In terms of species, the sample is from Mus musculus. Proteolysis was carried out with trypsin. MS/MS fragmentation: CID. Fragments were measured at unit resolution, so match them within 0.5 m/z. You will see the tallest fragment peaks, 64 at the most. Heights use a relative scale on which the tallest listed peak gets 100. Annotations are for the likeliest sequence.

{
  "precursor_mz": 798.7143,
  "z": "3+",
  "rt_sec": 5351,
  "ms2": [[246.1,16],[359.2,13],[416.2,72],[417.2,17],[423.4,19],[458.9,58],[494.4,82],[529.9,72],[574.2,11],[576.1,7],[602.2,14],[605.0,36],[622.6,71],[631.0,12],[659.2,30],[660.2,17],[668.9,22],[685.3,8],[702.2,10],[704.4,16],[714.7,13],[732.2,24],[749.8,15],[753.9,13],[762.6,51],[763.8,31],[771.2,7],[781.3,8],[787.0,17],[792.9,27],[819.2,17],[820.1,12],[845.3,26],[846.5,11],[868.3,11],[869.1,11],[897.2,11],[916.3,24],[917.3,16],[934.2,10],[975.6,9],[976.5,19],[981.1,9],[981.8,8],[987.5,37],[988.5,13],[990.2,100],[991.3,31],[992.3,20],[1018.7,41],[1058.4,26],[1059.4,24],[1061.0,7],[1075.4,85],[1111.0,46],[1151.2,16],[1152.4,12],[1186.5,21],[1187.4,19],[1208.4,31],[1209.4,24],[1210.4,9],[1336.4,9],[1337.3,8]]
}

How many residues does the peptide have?
Residue count: 21.

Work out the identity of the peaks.
246.1 = y(2) +AR | 359.2 = y(3) +L | 416.2 = y(4) +G | 602.2 = y(5) +W | 659.2 = y(6) +G | 819.2 = y(7) +C(cam) | 934.2 = y(8) +D | 991.3 = y(9) +G | 1151.2 = y(10) +C(cam) | 576.1 = y(10)++ | 1208.4 = y(11) +G | 605.0 = y(11)++ | 1336.4 = y(12) +Q | 668.9 = y(12)++ | 704.4 = y(13)++ +A | 574.2 = b(3) +(tmt)-SWA | 732.2 = b(5) +SA | 845.3 = b(6) +L | 987.5 = b(8) +AA | 1058.4 = b(9) +A | 1186.5 = b(10) +Q | 622.6 = b(11)++ +G | 702.2 = b(12)++ +C(cam) | 868.3 = b(15)++ +GDC(cam) | 990.2 = b(17)++ +GW | 1018.7 = b(18)++ +G | 1075.4 = b(19)++ +L | 1111.0 = b(20)++ +A | 916.3 = b(7) or y(8)-H2O | 792.9 = prec-H2O+++ | 417.2 = y(4) M+1 | 660.2 = y(6) M+1 | 820.1 = y(7) M+1 | 988.5 = b(8) M+1 | 992.3 = y(9) M+1 | 1152.4 = y(10) M+1 | 1187.4 = b(10) M+1 | 1209.4 = y(11) M+1 | 1337.3 = y(12) M+1

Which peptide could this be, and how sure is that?
(tmt)-SWASALAAAQGC(cam)GDC(cam)GWGLAR - 99%

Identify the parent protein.
Ceramide synthase 1 (Cers1, P27545), residues 26 to 46.